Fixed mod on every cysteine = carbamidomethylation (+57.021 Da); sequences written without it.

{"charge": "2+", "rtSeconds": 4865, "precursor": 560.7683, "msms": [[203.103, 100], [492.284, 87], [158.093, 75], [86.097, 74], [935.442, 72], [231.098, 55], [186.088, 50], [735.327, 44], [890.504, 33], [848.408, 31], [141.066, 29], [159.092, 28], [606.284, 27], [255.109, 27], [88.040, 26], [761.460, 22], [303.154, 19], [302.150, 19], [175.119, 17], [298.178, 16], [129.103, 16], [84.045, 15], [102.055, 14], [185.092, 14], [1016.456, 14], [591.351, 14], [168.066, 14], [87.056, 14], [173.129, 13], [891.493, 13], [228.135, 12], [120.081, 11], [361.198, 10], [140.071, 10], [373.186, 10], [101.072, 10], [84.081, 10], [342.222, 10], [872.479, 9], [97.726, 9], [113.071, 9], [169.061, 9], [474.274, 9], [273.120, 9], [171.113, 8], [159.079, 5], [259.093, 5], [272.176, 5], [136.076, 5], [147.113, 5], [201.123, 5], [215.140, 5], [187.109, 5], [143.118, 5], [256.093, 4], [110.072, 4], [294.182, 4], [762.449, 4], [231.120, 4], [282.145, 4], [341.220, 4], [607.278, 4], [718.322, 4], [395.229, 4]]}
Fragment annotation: y1 +R 175.119, y2 +W 361.198, y4 +NM 606.284, y5 +E 735.327, y6 +L 848.408, y7 +S 935.442, b2 +NA 186.088, b3 +S 273.120, b2-NH3 169.061, b3-H2O 255.109, b3-NH3 256.093, a1 87.056, a2 158.093, int AS-H2O 141.066, int AS 159.079, int SL-CO 173.129, int SL 201.123, E-H2O immonium 84.045, L/I immonium 86.097, E immonium 102.055, W immonium 159.092
Putative peptide: NASLENMWR, 0.99
Modifications: none | Chemical formula: C47H73N15O15S | Calculated monoisotopic mass: 1119.5131 Da | Intensity explained: 47% | Bond coverage: 6 of 8 | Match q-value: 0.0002 | From protein: Uncharacterized protein (NEMVEDRAFT_v1g245229, A7SH21) | Residues: 19-27 | Protein's organism: Nematostella vectensis | Order taken from the database: N1-A2, N6-M7
Likely interfering peptide: TEEGLVPTFK (2+, m/z 560.80): y1 147.113, b2 231.098, y2 294.182, y3 395.229, y4 492.284, y5 591.351, y7 761.460, y8 890.504

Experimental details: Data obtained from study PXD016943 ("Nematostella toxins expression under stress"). organism=Nematostella vectensis. The study asks how abiotic stress affects venom (toxin) production in the sea anemone Nematostella vectensis from populations along a latitudinal cline. For proteomics, female polyps from a Massachusetts and a North Carolina population were exposed to a combined stress (heat, salinity, UV) or kept at control conditions, and their proteomes were compared by label-free quantification, with control and stress samples run in pairs and technical triplicates. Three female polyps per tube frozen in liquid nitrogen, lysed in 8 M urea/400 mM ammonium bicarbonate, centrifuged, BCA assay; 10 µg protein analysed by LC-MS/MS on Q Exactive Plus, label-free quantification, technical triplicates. The sample: material: whole polyps (3 females pooled); strain: North Carolina population; treatment: control (20 °C, normal conditions). The enzyme used for digestion was trypsin. Precursor fragmentation: HCD.